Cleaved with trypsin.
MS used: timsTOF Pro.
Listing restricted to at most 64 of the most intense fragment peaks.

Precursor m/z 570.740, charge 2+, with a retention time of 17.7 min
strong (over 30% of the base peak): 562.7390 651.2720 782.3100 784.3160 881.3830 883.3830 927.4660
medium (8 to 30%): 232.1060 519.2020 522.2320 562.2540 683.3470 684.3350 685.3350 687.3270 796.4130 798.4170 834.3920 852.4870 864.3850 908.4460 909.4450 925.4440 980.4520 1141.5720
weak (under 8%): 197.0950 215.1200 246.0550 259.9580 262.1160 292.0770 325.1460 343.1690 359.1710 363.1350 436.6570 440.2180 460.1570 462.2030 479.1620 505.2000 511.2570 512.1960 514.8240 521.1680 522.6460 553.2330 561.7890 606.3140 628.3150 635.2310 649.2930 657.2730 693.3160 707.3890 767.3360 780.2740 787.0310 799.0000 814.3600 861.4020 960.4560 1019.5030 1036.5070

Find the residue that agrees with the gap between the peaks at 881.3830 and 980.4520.
A difference of 99.0690 is observed; it matches valine (V), residue mass 99.0684.

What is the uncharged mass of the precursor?
1139.465 Da. Working: subtract the proton mass 1.00728 from the m/z, then multiply by 2.

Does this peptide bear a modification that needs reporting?
Yes, namely carbamidomethylation on C1.

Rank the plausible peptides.
C[Carbamidomethyl]VVMEEMSR
Confidence: confident, 99%
Also possible: -

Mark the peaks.
232.11 -> a2; 359.17 -> b3; 505.20 -> y4-NH3; 521.17 -> MEEM internal; 522.23 -> y4; 651.27 -> y5; 782.31 -> y6; 881.38 -> y7; 980.45 -> y8

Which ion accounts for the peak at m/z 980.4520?
The signal at m/z 980.4520 corresponds to y8, namely the last 8 residues (VVMEEMSR), charge 1+.

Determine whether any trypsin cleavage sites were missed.
No.

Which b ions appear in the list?
b3.

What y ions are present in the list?
y4, y5, y6, y7 and y8.